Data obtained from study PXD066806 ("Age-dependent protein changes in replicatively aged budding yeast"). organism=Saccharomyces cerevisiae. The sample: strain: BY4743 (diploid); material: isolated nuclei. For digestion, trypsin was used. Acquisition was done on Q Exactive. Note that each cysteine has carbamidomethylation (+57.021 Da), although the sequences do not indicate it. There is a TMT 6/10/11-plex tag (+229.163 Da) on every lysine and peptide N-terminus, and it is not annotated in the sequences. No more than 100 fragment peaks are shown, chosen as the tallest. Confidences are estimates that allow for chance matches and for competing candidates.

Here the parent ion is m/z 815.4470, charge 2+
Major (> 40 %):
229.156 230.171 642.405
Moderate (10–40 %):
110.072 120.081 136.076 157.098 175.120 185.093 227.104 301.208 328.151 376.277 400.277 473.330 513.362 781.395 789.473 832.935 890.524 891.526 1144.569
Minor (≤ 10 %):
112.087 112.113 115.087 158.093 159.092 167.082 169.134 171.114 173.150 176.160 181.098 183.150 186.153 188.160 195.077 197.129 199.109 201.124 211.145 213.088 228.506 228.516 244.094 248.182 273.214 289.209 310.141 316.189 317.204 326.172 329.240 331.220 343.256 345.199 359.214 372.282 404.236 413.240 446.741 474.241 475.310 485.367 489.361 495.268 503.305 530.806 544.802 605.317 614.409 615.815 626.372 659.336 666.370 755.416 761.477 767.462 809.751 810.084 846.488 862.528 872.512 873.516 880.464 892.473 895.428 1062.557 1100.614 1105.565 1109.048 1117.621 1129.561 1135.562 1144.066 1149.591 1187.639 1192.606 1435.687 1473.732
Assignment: AVLEFTPETPSPL (0.99)
Modified residues: only the fixed ones; Calculated monoisotopic mass: 1628.8864 Da; Error: -4.3 ppm; Intensity explained: 43%; Cleavages seen: 9 of 12; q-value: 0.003; Neutral mass: 1628.879 Da; Specificity: one end was not made by the enzyme; Order taken from the database: P7-T9, P12-L13
Annotated peaks: 120.081 -> F immonium, 211.145 -> y2-H2O, 229.156 -> y2, 230.171 -> cleaved tag, 273.214 -> a1, 301.208 -> b1, 310.141 -> int(TPE-H2O), 316.189 -> y3, 328.151 -> int(TPE), 372.282 -> a2, 400.277 -> b2, 413.240 -> y4, 485.367 -> a3, 513.362 -> b3, 614.409 -> a4, 642.405 -> b4, 761.477 -> a5, 789.473 -> b5, 862.528 -> a6, 872.512 -> b6-H2O, 890.524 -> b6